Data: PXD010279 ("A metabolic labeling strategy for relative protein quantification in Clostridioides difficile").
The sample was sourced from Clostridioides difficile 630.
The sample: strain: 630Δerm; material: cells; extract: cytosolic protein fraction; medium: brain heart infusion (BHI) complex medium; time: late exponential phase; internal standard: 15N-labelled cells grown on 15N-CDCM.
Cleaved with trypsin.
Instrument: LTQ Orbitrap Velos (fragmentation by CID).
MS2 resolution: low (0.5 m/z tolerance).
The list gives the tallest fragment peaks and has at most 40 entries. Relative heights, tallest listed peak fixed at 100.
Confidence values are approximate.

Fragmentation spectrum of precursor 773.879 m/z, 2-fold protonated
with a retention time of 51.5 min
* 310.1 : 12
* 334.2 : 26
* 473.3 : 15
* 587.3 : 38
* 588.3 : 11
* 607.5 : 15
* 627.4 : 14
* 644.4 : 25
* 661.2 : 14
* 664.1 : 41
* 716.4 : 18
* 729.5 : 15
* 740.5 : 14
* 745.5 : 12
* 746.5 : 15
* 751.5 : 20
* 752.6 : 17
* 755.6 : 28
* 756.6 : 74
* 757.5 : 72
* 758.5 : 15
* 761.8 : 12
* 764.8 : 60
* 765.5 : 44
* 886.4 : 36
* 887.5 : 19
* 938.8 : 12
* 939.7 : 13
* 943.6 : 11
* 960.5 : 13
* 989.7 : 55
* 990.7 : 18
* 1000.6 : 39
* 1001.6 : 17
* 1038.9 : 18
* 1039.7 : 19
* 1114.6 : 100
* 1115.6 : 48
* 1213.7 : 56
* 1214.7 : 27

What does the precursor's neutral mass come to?
1545.743 Da. Working: subtract the proton mass 1.00728 from the m/z, then multiply by 2.

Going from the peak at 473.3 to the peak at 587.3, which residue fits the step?
The observed gap, 114.0, agrees with the residue mass of asparagine (N), 114.0.

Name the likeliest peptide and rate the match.
1. GYIVNNLGENYYK (prob. 99%)

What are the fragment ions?
y2 310.1 | y3 473.3 | y4 587.3 | y5 716.4 | y7 886.4 | y8 1000.6 | y9 1114.6 | y10 1213.7 | y10²⁺ 607.5 | y11²⁺ 664.1 | y12²⁺ 745.5 | b3 334.2 | b9 960.5 | b6-NH3 644.4 | b9-NH3 943.6 | precursor-H2O²⁺ 764.8 | y4 M+1 588.3 | y7 M+1 887.5 | y8 M+1 1001.6 | y9 M+1 1115.6 | y10 M+1 1214.7

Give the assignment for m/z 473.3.
The peak at m/z 473.3 is y3: the last 3 residues (YYK), charge 1+.

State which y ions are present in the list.
y2, y3, y4, y5, y7, y8, y9, y10, y11 and y12.

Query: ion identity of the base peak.
m/z 1114.6, ion y9, the last 9 residues (NNLGENYYK), charge 1+.